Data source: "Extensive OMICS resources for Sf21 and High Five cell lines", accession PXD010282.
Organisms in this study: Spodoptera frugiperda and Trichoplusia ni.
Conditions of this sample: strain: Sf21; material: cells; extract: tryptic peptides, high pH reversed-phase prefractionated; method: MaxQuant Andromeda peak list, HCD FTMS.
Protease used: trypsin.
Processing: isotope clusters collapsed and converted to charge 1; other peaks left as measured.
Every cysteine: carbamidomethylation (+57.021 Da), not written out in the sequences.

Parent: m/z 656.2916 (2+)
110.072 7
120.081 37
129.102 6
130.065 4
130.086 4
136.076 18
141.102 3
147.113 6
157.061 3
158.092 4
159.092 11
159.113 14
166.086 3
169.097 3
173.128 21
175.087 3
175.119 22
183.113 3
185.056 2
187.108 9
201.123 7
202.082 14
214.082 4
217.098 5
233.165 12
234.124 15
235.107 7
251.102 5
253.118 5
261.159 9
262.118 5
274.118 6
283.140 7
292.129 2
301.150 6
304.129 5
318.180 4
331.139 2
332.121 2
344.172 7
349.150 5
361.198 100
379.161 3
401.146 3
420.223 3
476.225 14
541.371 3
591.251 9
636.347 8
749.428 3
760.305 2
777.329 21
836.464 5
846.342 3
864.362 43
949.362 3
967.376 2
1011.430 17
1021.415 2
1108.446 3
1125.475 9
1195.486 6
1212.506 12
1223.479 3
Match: VSNFSWDDWR (confidence 99%)
Modifications: none | Monoisotopic mass: 1310.5680 Da | Error: +0.5 ppm | Matched intensity: 70% | Neutral mass: 1310.569 Da
Peak annotations: immonium F at 120.081 | y1-NH3 at 158.092 | immonium W at 159.092 | a2 at 159.113 | b2-H2O at 169.097 | y1 at 175.119 | b2 at 187.108 | internal SN at 202.082 | internal FS-H2O at 217.098 | internal NF-CO at 234.124 | internal FS at 235.107 | internal NF at 262.118 | internal SW at 274.118 | b3-H2O at 283.140 | b3 at 301.150 | internal SNF-H2O at 331.139 | y2-NH3 at 344.172 | internal SNF at 349.150 | y2 at 361.198 | y3 at 476.225 | y4 at 591.251 | y5-NH3 at 760.305 | y5 at 777.329 | y6 at 864.362 | y7 at 1011.430 | y8-NH3 at 1108.446 | y8 at 1125.475 | y9-NH3 at 1195.486 | y9 at 1212.506